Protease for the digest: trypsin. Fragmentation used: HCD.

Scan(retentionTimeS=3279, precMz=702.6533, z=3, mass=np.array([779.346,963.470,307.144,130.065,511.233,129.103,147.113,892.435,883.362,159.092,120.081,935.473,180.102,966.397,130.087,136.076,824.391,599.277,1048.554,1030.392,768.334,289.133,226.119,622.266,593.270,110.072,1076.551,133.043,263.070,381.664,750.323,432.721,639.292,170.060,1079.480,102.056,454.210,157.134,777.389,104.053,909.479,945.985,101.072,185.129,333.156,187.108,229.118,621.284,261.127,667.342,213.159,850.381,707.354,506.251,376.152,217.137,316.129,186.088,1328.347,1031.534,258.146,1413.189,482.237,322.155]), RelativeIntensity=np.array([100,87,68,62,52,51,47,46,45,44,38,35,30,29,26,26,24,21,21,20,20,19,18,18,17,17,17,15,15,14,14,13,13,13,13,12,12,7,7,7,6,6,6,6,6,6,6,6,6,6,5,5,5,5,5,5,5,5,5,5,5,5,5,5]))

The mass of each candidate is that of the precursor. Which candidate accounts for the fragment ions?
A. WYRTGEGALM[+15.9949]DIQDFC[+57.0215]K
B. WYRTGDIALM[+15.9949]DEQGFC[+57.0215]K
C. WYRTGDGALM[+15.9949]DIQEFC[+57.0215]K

Pick B, WYRTGDIALM[+15.9949]DEQGFC[+57.0215]K. How many b and y ions does each candidate match? 7 for A, 15 for B and 7 for C.

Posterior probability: 0.99
Fragment annotation:
101.07	immonium Q
102.06	immonium E
104.05	immonium M
120.08	immonium F
129.10	y1-H2O
130.09	y1-NH3
133.04	immonium C(cam)
136.08	immonium Y
147.11	y1
157.13	internal IA-CO
159.09	immonium W
185.13	internal IA
186.09	internal QG
229.12	internal DI
261.13	internal LM[+15.9949]
263.07	internal M[+15.9949]D
289.13	y2-H2O
307.14	y2
322.16	a2
333.16	internal QGF
376.15	internal LM[+15.9949]D
381.66	b6-NH3²⁺
454.21	y3
482.24	b8²⁺
506.25	b3
511.23	y4
622.27	y5-NH3
639.29	y5
750.32	y13²⁺
768.33	y6
779.35	b6
883.36	y7
892.44	b7
935.47	a8
963.47	b8
966.40	y8-CH4SO
1030.39	y8
1048.55	a9
1076.55	b9
1079.48	y9-CH4SO